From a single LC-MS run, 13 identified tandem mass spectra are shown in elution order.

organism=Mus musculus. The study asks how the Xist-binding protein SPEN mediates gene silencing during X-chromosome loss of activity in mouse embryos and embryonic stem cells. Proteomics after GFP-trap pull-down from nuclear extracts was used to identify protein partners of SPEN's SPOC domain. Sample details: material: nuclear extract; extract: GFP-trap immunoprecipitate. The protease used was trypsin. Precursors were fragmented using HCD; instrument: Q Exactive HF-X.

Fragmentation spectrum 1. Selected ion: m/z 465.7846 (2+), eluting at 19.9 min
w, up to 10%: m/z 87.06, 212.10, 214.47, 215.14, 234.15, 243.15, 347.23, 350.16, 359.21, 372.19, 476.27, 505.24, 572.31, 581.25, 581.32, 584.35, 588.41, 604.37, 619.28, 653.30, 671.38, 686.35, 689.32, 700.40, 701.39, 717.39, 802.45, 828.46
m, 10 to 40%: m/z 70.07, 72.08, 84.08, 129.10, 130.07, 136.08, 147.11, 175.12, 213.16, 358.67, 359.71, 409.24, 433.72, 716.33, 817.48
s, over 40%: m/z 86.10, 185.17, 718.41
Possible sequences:
1. LVNKELSK - 0.99
Bonds covered: 7 of 7
Measured neutral mass: 929.555 Da
Fragment annotation: 72.08 = V immonium, 84.08 = K-NH3 immonium, 86.10 = L/I immonium, 87.06 = N immonium, 129.10 = y_1-H2O, 147.11 = y_1, 185.17 = a_2, 213.16 = b_2, 234.15 = y_2, 243.15 = NK internal, 347.23 = y_3, 359.71 = y_6^2, 372.19 = NKE internal, 409.24 = y_7^2, 476.27 = y_4, 584.35 = b_5, 604.37 = y_5, 700.40 = y_6-H2O, 701.39 = y_6-NH3, 718.41 = y_6, 817.48 = y_7

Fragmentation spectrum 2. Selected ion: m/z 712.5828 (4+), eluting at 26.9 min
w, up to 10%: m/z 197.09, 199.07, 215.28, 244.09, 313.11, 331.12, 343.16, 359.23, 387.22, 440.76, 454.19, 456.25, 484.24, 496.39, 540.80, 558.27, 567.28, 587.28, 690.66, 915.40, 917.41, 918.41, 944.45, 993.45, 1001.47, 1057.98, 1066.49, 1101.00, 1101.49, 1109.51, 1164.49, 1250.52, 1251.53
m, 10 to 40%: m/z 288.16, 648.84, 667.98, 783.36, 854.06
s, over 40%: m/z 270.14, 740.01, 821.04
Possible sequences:
1. SSLVNESENQSSSSDSEAERRPQPAR - 0.90
Bonds covered: 10 of 25
Measured neutral mass: 2846.302 Da
Fragment annotation: 244.09 = NE internal, 270.14 = b_3-H2O, 288.16 = b_3, 313.11 = NES-H2O internal, 331.12 = NES internal, 343.16 = VNE internal, 359.23 = a_4, 387.22 = b_4, 440.76 = y_7^2, 456.25 = LVNE internal, 484.24 = b_5-NH3, 540.80 = y_9^2, 558.27 = y_15^3, 587.28 = y_16^3, 648.84 = y_11^2, 667.98 = y_18^3, 740.01 = y_20^3, 821.04 = y_22^3, 854.06 = y_23^3, 944.45 = y_17^2, 1001.47 = y_18^2, 1101.00 = y_20-NH3^2, 1109.51 = y_20^2

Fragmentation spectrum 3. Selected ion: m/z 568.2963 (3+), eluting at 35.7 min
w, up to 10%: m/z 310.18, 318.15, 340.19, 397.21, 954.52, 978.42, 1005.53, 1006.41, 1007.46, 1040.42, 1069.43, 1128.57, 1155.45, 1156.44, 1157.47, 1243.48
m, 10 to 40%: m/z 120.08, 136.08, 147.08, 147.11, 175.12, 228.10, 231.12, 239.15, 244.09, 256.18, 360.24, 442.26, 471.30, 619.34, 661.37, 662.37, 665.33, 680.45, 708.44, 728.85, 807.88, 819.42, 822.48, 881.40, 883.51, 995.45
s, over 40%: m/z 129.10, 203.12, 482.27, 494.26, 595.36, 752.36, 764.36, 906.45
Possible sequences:
1. VRPEIINESGNPSYK - 0.99
Bonds covered: 11 of 14
Measured neutral mass: 1701.867 Da
Fragment annotation: 120.08 = b_2-NH3^2, 129.10 = y_1-H2O, 136.08 = Y immonium, 147.08 = y_2-NH3^2, 147.11 = y_1, 239.15 = b_2-NH3, 244.09 = NE internal, 256.18 = b_2, 310.18 = y_2, 340.19 = PEI internal, 397.21 = y_3, 482.27 = b_4, 494.26 = y_4, 595.36 = b_5, 665.33 = y_6, 680.45 = a_6, 708.44 = b_6, 752.36 = y_7, 822.48 = b_7, 881.40 = y_8, 978.42 = y_9-NH3, 995.45 = y_9

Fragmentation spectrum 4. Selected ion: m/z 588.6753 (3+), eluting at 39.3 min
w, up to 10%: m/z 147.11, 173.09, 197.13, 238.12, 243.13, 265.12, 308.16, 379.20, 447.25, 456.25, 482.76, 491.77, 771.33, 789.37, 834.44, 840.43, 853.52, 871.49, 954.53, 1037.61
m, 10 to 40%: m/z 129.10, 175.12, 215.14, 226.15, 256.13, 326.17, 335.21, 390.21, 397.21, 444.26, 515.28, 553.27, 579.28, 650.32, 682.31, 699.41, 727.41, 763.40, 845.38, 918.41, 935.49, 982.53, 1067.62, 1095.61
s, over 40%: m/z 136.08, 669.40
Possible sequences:
1. SSSRLPVPSAIPKPATR - 0.90
Bonds covered: 6 of 16
Measured neutral mass: 1763.004 Da
Fragment annotation: 175.12 = y_1, 238.12 = PSA-H2O internal, 256.13 = PSA internal, 335.21 = y_6^2, 444.26 = y_4, 447.25 = b_9-H2O^2, 456.25 = b_9^2, 482.76 = b_10-H2O^2, 491.77 = b_10^2, 669.40 = y_6, 699.41 = a_7, 727.41 = b_7, 853.52 = y_8, 954.53 = a_10, 982.53 = b_10, 1037.61 = y_10, 1067.62 = a_11, 1095.61 = b_11
Probable co-eluting peptide: EITALAPSTM[Oxidation]K (2+), giving 147.11 = y_1, 243.13 = b_2, 579.28 = y_5, 650.32 = y_6, 763.40 = y_7, 834.44 = y_8, 935.49 = y_9

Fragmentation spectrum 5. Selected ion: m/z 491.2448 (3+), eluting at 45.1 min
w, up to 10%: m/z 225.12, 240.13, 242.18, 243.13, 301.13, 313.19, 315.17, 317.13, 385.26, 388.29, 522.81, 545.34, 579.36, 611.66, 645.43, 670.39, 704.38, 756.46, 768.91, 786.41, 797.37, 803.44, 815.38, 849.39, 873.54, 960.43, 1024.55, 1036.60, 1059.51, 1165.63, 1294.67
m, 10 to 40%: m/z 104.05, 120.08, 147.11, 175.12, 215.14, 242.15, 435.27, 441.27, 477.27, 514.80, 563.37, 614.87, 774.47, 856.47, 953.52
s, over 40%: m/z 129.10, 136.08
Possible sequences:
1. MGGAMAPPMKDLPR - 0.90
Bonds covered: 6 of 13
Measured neutral mass: 1470.713 Da
Fragment annotation: 104.05 = M immonium, 175.12 = y_1, 317.13 = b_4, 385.26 = y_3, 477.27 = y_8^2, 856.47 = y_7, 953.52 = y_8, 1024.55 = y_9

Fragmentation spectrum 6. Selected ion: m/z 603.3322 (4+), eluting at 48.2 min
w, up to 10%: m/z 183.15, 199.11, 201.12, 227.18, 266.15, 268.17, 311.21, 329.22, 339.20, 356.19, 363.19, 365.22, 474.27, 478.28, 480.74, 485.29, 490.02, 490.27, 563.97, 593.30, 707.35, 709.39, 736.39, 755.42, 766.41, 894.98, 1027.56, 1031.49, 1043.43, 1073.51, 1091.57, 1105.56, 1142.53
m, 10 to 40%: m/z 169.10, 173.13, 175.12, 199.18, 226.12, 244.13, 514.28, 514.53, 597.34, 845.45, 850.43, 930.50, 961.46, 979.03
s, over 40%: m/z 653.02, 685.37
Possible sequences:
1. GVSLPPAVSANHSHAAAALASLGRR - 0.90
Bonds covered: 9 of 24
Measured neutral mass: 2409.300 Da
Fragment annotation: 169.10 = PA internal, 173.13 = SL-CO internal, 175.12 = y_1, 201.12 = SL internal, 226.12 = b_3-H2O, 244.13 = b_3, 266.15 = PPA internal, 268.17 = PAV internal, 339.20 = b_4-H2O, 365.22 = PPAV internal, 563.97 = y_17^3, 653.02 = y_20^3, 685.37 = y_21^3, 709.39 = y_14^2, 766.41 = y_15^2, 845.45 = y_17^2, 894.98 = y_18^2, 930.50 = y_19^2, 979.03 = y_20^2, 1027.56 = y_21^2

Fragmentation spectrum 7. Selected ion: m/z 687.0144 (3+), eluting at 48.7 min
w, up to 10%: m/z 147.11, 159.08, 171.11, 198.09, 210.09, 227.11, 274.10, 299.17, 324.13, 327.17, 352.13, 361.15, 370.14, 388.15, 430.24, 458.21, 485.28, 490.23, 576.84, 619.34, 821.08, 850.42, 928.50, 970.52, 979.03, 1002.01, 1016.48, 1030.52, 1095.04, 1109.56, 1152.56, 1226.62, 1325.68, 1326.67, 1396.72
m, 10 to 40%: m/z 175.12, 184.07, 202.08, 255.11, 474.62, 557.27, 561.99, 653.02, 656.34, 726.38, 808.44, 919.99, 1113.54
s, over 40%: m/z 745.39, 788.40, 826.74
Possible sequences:
1. VGTNYQAVIPECKPESPAR - 0.90
Bonds covered: 8 of 18
Measured neutral mass: 2058.021 Da
Fragment annotation: 175.12 = y_1, 299.17 = QAV internal, 361.15 = ECK internal, 430.24 = y_4, 458.21 = PECK internal, 557.27 = y_10^2, 656.34 = y_6, 928.50 = b_9-H2O, 1016.48 = y_9, 1113.54 = y_10, 1226.62 = y_11, 1325.68 = y_12, 1396.72 = y_13

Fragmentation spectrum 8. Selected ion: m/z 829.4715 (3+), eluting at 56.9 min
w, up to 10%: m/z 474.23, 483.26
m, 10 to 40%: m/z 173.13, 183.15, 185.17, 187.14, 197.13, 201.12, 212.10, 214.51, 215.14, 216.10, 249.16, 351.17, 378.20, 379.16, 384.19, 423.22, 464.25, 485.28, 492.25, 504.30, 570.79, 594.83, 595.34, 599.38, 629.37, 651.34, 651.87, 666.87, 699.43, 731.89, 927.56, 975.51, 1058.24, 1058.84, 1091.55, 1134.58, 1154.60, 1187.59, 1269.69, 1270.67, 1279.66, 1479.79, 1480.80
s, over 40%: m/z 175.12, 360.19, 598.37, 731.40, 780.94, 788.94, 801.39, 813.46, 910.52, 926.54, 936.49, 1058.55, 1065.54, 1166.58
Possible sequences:
1. KLLSKEPNPPIDEVINTPGVVAR - 0.90
Bonds covered: 10 of 22
Measured neutral mass: 2485.393 Da
Fragment annotation: 175.12 = y_1, 423.22 = PPID internal, 504.30 = b_9^2, 598.37 = y_6, 666.87 = b_12^2, 699.43 = b_6, 731.40 = b_13^2, 731.89 = y_14-NH3^2, 780.94 = b_14^2, 788.94 = y_15^2, 813.46 = y_8, 910.52 = b_8, 926.54 = y_9, 936.49 = b_17-NH3^2, 1269.69 = y_12, 1479.79 = y_14, 1480.80 = y_14 iso1

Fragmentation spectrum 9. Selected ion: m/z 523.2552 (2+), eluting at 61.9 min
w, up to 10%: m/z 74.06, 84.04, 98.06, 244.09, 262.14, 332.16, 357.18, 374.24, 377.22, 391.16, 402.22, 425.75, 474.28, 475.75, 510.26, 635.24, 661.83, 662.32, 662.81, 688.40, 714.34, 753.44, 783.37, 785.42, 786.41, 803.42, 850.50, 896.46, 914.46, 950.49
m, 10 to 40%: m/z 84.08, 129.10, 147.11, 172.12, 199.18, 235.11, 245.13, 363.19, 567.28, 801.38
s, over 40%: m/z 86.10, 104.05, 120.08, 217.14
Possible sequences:
1. MLSFGFTDK - 0.99
Bonds covered: 8 of 8
Measured neutral mass: 1044.496 Da
Fragment annotation: 74.06 = T immonium, 84.08 = K-NH3 immonium, 86.10 = L/I immonium, 104.05 = M immonium, 120.08 = F immonium, 129.10 = y_1-H2O, 147.11 = y_1, 217.14 = a_2, 235.11 = SF internal, 245.13 = b_2, 262.14 = y_2, 332.16 = b_3, 363.19 = y_3, 510.26 = y_4, 567.28 = y_5, 714.34 = y_6, 783.37 = y_7-H2O, 801.38 = y_7, 914.46 = y_8

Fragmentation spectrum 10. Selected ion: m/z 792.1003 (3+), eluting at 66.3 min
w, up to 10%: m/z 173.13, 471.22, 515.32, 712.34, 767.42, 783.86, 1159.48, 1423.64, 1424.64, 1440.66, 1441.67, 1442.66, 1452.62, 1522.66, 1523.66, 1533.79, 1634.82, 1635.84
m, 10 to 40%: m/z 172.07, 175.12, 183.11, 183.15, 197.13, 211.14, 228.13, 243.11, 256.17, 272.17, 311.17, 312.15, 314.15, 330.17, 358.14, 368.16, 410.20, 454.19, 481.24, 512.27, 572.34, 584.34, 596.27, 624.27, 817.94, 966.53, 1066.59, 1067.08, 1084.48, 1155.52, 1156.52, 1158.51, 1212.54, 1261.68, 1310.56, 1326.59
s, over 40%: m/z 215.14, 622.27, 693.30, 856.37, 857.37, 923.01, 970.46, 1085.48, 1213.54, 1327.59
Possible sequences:
1. ELSLSPITGSKPSAASYLGPVATK - 0.90
Bonds covered: 9 of 23
Measured neutral mass: 2373.279 Da
Fragment annotation: 215.14 = a_2, 312.15 = b_3-H2O, 330.17 = b_3, 512.27 = b_5-H2O, 515.32 = y_5, 572.34 = y_6, 584.34 = PITGSK internal, 767.42 = y_16^2, 817.94 = y_17^2, 923.01 = y_19^2, 966.53 = y_20^2, 1066.59 = y_22^2, 1261.68 = y_13

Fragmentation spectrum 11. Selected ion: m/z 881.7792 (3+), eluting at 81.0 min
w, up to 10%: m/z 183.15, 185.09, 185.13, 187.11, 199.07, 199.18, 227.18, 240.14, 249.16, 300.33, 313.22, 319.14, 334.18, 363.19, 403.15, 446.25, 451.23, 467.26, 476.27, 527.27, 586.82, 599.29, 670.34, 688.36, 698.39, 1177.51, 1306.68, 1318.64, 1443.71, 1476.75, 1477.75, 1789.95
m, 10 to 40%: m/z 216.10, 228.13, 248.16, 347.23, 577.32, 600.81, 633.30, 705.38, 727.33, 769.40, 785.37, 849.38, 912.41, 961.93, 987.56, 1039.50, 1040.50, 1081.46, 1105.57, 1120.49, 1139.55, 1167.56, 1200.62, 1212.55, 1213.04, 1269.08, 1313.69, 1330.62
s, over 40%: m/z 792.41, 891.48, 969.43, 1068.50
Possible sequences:
1. YQHGIAVIGNFLYVVGGQSNYDTK - 0.99
Bonds covered: 13 of 23
Measured neutral mass: 2642.316 Da
Fragment annotation: 248.16 = y_2, 319.14 = GNF internal, 363.19 = y_3, 527.27 = b_10^2, 599.29 = b_5, 600.81 = b_11^2, 670.34 = b_6, 727.33 = y_6, 769.40 = b_7, 912.41 = y_8, 969.43 = y_9, 1068.50 = y_10, 1167.56 = y_11, 1200.62 = b_11, 1313.69 = b_12, 1330.62 = y_12, 1443.71 = y_13, 1476.75 = b_13, 1477.75 = b_13 iso1

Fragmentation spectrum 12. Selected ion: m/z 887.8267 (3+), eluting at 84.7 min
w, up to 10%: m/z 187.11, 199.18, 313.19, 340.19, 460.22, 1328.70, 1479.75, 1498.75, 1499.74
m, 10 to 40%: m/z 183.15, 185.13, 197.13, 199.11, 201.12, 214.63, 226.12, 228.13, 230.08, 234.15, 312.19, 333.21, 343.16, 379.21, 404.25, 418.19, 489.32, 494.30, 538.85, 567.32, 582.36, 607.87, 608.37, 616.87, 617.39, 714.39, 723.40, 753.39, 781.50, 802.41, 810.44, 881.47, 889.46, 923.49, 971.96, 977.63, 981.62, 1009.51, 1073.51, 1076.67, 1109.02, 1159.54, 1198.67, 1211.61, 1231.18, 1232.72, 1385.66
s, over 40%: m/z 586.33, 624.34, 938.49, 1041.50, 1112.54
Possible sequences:
1. SIPTLISRLPVVSSVACGASVGYAVSK - 0.99
Bonds covered: 14 of 26
Measured neutral mass: 2660.458 Da
Fragment annotation: 187.11 = VS internal, 197.13 = PV internal, 199.11 = PT internal, 201.12 = b_2, 234.15 = y_2, 312.19 = IPT internal, 333.21 = y_3, 404.25 = y_4, 494.30 = b_5-H2O, 567.32 = y_5, 624.34 = y_6, 723.40 = y_7, 810.44 = y_8, 881.47 = y_9, 938.49 = y_10, 1041.50 = y_11, 1112.54 = y_12, 1211.61 = y_13, 1231.18 = y_25^2, 1385.66 = y_15

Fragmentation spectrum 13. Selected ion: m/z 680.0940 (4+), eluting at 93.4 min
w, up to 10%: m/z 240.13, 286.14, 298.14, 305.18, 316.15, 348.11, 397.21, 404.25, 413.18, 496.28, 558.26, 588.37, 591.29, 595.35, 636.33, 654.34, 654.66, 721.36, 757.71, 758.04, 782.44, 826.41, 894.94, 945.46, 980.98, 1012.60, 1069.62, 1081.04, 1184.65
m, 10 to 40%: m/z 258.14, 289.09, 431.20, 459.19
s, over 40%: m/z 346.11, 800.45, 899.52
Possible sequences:
1. DSLIQSLATHLELDGFERGPFSER - 0.90
Bonds covered: 7 of 23
Measured neutral mass: 2716.347 Da
Fragment annotation: 298.14 = b_3-H2O, 316.15 = b_3, 591.29 = y_10^2, 826.41 = y_14^2, 894.94 = y_15^2, 945.46 = y_16^2, 980.98 = y_17^2, 1081.04 = y_19^2